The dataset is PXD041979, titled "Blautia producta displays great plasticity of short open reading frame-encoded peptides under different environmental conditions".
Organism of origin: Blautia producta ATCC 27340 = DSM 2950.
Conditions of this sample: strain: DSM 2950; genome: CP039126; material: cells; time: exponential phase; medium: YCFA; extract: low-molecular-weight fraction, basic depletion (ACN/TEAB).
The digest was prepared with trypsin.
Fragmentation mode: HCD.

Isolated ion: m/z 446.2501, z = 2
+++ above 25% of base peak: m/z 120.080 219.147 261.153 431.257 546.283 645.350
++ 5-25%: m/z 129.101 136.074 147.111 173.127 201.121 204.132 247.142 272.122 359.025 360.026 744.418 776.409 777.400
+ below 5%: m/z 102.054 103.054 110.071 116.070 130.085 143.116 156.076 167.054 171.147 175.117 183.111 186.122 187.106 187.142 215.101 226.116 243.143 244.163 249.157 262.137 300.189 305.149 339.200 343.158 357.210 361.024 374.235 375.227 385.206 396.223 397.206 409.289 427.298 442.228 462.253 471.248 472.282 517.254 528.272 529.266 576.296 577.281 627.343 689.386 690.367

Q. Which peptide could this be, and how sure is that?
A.
1) FVVDGLGGK	high

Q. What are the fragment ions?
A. imm(F) (120.080); y7 (645.350); a2 (219.147); y5 (431.257); y6 (546.283); y3 (261.153); b2 (247.142); y8 (744.418); y1-H2O (129.101); y1 (147.111); internal-VDG (272.122); y2 (204.132); y4 (374.235); y1-NH3 (130.085); y7-H2O (627.343); y4-NH3 (357.210); internal-VD (215.101); y6-H2O (528.272); y2-H2O (186.122); internal-DGLG (343.158); internal-VDGL (385.206); y2-NH3 (187.106); y3-H2O (243.143)

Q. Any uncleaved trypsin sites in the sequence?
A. None present.

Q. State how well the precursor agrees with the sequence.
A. Expected m/z 446.2504; deviation -0.6 ppm.

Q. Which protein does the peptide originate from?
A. Formate--tetrahydrofolate ligase (fhs, A0ABX6JAV9), residues 177 to 185.